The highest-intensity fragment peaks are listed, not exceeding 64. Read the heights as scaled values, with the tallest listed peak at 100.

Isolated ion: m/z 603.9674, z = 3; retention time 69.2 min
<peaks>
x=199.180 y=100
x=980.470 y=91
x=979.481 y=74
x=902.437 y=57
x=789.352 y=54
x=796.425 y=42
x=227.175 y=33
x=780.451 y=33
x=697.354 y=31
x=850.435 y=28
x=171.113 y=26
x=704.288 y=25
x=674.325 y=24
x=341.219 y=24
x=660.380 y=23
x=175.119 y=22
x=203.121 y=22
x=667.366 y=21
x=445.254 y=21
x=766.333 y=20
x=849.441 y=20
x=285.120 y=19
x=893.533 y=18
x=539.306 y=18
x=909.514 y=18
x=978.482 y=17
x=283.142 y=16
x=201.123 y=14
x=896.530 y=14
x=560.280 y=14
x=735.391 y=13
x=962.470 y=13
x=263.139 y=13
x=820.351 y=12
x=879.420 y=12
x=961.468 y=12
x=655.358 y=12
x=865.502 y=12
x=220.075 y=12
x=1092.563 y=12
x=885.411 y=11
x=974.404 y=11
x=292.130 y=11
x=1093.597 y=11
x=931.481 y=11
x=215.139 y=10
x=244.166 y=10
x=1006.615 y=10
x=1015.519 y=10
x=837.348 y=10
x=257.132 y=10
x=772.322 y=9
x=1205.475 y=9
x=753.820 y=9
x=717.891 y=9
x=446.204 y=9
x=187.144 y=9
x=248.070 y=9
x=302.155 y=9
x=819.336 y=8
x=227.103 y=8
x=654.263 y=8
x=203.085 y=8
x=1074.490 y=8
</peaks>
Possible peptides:
  C[Carbamidomethyl]SQDPESLLLQHNLR	90%
Modified residues: carbamidomethylation on C1; Chemical formula: C75H124N24O26S; Monoisotopic mass: 1808.8839 Da; Precursor error: -2.0 ppm; Intensity explained: 14%; Bonds covered: 9 of 14; Protein: Signal transducer and activator of transcription 2 (STAT2, P52630)
Identified fragments:
y1 +R 175.119
y4 +HNL 539.306
y5 +Q 667.366
y6 +L 780.451
y7 +L 893.533
y8 +L 1006.615
y11++ +PES 660.380
y12++ +D 717.891
b2 +C[Carbamidomethyl]S 248.070
a2 220.075

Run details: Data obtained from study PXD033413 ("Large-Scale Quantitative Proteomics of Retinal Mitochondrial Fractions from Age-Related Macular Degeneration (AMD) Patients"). The sample under study is from Homo sapiens. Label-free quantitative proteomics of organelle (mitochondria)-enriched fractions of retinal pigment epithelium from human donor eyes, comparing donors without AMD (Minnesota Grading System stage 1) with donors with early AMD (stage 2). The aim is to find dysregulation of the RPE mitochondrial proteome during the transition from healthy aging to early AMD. Sample conditions: material: retinal pigment epithelium, organelle-enriched fraction; clinical group: early AMD (Minnesota Grading System stage 2). The protease used was trypsin. Data acquired on Orbitrap Fusion Lumos.